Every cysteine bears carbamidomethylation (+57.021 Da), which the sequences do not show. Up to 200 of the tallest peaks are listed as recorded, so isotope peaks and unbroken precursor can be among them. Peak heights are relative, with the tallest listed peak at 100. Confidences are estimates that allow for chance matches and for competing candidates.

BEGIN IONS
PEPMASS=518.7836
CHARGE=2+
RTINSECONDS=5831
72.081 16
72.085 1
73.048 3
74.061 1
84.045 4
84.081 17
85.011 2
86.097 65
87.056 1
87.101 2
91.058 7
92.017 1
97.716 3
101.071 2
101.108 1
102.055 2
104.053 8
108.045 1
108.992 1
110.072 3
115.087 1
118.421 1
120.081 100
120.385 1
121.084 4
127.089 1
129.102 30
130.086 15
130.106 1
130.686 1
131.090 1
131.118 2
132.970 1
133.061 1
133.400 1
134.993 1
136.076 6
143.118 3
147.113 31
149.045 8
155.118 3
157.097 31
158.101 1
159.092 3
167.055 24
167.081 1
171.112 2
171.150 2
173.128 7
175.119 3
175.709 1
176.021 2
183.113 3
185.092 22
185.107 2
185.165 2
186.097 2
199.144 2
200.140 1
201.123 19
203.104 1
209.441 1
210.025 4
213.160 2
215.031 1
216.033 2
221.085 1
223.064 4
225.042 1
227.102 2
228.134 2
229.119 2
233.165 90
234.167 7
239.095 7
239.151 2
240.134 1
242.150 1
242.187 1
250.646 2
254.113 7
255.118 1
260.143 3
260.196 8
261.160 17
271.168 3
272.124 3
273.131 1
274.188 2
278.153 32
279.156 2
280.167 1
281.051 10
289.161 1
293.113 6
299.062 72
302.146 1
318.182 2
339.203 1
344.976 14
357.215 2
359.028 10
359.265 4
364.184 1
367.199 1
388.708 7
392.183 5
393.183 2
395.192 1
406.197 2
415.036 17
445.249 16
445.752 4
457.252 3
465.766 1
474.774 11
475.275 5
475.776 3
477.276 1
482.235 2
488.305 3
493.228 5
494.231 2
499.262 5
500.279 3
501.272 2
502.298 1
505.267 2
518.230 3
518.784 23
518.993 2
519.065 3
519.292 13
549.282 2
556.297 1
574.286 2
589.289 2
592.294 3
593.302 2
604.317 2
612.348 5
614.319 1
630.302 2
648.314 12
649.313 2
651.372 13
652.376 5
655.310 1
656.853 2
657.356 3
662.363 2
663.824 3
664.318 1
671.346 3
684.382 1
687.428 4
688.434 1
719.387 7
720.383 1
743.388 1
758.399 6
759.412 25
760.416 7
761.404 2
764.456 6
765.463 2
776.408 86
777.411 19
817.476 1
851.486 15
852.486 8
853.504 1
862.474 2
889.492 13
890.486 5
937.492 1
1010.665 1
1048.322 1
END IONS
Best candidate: FLGGIRDMK, probability 0.99
Modifications: none
Elemental formula: C46H77N13O12S
Monoisotopic mass: 1035.5535 Da
Precursor mass error: -0.9 ppm
Share of listed intensity explained: 52%
From protein: Small ribosomal subunit protein uS2 (rpsB, P66543)
Organism: Staphylococcus aureus
Observed mass: 1035.553 Da
Order not shown by the fragments: R6-D7
Assignments: imm F (120.081) | a2 (233.165) | y7 (776.408) | imm L/I (86.097) | y2 (278.153) | y1 (147.113) | y1-H2O (129.102) | b7 (759.412) | p++ (518.784) | y7 isotope (777.411) | b2 (261.160) | imm K-NH3 (84.081) | y8++ (445.249) | y1-NH3 (130.086) | y8 (889.492) | imm M (104.053) | y7++ (388.708) | b7 isotope (760.416) | a2 isotope (234.167) | y6 (719.387) | y7-H2O (758.399) | imm F isotope (121.084) | y8++ isotope (445.752) | internal-LG-CO (143.118) | y2-H2O (260.143) | internal-LGG (228.134) | y4 (549.282) | internal-LG (171.112) | imm L/I isotope (87.101) | y5 (662.363) | y2 isotope (279.156) | b3 (318.182) | imm K (101.108) | y1-H2O isotope (130.106) | y1-NH3 isotope (131.090)

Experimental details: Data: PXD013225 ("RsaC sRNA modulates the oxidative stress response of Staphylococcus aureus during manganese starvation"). This sample is of Staphylococcus aureus origin. Recorded for this sample: material: cytoplasmic proteins; method: label-free nanoLC-MS/MS. Proteolytic enzyme: trypsin.